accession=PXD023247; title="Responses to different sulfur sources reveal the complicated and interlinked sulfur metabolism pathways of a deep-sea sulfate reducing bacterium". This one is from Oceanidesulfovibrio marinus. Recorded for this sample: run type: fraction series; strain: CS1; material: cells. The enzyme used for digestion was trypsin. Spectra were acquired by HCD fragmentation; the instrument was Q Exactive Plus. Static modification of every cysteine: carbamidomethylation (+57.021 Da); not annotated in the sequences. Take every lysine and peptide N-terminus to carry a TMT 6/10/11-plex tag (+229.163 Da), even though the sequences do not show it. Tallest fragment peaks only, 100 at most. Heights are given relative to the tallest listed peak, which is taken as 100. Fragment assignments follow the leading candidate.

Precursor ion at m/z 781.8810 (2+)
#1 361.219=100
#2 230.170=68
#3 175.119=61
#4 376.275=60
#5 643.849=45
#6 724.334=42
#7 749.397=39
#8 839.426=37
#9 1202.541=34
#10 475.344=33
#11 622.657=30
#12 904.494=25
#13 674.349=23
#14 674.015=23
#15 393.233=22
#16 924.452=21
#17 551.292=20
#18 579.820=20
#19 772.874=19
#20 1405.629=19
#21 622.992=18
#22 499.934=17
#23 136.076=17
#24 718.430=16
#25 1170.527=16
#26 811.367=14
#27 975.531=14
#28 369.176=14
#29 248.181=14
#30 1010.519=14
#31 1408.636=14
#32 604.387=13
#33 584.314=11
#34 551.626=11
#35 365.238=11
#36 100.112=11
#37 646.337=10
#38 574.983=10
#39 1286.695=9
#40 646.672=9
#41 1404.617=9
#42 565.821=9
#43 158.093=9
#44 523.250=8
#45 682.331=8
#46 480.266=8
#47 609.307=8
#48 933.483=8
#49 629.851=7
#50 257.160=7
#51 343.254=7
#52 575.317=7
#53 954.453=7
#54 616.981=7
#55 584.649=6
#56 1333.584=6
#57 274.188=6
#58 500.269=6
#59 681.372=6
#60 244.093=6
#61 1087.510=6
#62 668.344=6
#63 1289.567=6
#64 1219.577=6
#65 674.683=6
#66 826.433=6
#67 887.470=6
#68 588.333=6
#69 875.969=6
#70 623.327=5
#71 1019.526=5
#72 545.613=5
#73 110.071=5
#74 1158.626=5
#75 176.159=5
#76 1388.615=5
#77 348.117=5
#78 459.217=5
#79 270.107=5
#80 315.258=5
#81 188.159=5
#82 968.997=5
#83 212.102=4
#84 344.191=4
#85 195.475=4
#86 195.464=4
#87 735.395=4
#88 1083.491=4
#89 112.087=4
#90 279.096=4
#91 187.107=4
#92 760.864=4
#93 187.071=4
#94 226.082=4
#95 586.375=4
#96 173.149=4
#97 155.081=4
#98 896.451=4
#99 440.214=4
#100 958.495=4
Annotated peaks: 112.09 is R-NH3 immonium, 136.08 is Y immonium, 158.09 is y1-NH3, 175.12 is y1, 230.17 is tag ion, 257.16 is y2-NH3, 274.19 is y2, 344.19 is y3-NH3, 361.22 is y3, 365.24 is a1, 393.23 is b1, 459.22 is y4-NH3, 480.27 is b2, 609.31 is b3, 724.33 is b4, 772.87 is precursor-H2O++, 811.37 is b5, 839.43 is y7, 896.45 is a6, 924.45 is b6, 954.45 is y8, 1083.49 is y9, 1087.51 is b7, 1170.53 is y10, 1202.54 is b8, 1289.57 is b9
Candidate: YSEDSIYDSVR (very strong, 99%)
PTMs: only the fixed ones | Elemental formula: C65[13C]4H104N15[15N]O25 | Calculated monoisotopic mass: 1561.7463 Da | Precursor error: +0.7 ppm | Protein: Phosphonate ABC transporter substrate-binding protein (phnD, A0A6P1ZC41)